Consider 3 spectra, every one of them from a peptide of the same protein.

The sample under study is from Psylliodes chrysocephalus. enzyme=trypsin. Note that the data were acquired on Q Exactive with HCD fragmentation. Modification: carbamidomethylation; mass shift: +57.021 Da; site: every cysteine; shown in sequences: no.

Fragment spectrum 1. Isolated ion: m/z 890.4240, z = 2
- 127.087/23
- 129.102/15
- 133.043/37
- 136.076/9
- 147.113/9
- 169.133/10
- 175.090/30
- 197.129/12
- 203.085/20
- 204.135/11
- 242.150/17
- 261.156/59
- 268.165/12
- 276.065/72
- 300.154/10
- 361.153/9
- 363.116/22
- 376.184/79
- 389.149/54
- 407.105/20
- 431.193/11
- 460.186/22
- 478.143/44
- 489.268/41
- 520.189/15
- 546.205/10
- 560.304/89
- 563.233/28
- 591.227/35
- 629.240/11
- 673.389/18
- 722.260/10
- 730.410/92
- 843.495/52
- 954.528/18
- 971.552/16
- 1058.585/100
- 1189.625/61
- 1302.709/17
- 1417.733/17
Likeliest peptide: AMCDLMSQLGIAIDGGK
Reliability: 99%
Other candidates: none found
Assigned peaks:
y1 +K: 147.113
y2 +G: 204.135
y3 +G: 261.156
y4 +D: 376.184
y5 +I: 489.268
y6 +A: 560.304
y7 +I: 673.389
y8 +G: 730.410
y9 +L: 843.495
y10 +Q: 971.552
y11 +S: 1058.585
y12 +M: 1189.625
y13 +L: 1302.709
y14 +D: 1417.733
b2 +AM: 203.085
b3 +C: 363.116
b4 +D: 478.143
b5 +L: 591.227
y1-18: 129.102
y10-17: 954.528
a2: 175.090
a5: 563.233
QL internal: 242.150
CD internal: 276.065
AID internal: 300.154
CDL internal: 389.149
MCD internal: 407.105
MCDL internal: 520.189
immonium C(cam): 133.043

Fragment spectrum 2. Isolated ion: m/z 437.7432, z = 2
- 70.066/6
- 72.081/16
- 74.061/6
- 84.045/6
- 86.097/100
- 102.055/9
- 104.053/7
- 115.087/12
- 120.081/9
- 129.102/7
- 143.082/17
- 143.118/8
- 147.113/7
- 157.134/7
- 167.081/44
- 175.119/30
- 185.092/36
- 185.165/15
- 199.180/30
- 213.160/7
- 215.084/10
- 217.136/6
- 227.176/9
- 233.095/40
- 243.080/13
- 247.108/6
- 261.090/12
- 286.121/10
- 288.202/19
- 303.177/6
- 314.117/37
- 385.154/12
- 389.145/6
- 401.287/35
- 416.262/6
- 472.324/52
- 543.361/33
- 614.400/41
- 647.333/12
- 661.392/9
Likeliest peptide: EMAAALIR
Reliability: 99%
Other candidates: none found
Assigned peaks:
y1 +R: 175.119
y2 +I: 288.202
y3 +L: 401.287
y4 +A: 472.324
y5 +A: 543.361
y6 +A: 614.400
b2 +EM: 261.090
b2-18: 243.080
b3-18: 314.117
b4-18: 385.154
a1: 102.055
a2: 233.095
AA-28 internal: 115.087
AA internal: 143.082
LI-28 internal: 199.180
LI internal: 227.176
immonium E-18: 84.045
immonium L/I: 86.097
immonium M: 104.053

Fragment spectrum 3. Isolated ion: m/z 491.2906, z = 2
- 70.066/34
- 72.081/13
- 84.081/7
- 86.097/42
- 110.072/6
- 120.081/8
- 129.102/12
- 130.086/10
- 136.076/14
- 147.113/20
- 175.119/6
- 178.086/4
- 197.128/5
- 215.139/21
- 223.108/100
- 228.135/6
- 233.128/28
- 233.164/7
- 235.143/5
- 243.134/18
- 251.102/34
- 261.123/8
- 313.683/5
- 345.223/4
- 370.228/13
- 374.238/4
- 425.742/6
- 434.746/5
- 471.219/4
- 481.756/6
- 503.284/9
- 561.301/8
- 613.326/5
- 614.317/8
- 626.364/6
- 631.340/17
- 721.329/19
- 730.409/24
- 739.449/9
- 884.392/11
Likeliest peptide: LELHQTIK
Reliability: 99%
Other candidates: none found
Assigned peaks:
y1 +K: 147.113
y5: 626.364
y5(2+): 313.683
y6 +L: 739.449
y6(2+): 370.228
y7(2+) +E: 434.746
b2 +LE: 243.134
y1-18: 129.102
y1-17: 130.086
y7-18(2+): 425.742
a2: 215.139
immonium K-17: 84.081
immonium L/I: 86.097
immonium H: 110.072

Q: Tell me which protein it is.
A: Phosphoribosylformylglycinamidine synthase (PSYICH_LOCUS4758, A0A9P0CKA6).

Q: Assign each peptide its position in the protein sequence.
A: AMCDLMSQLGIAIDGGK (500-516), LELHQTIK (732-739), EMAAALIR (789-796).

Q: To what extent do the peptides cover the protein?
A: The protein has 1044 residues and they cover 33 of them (3%).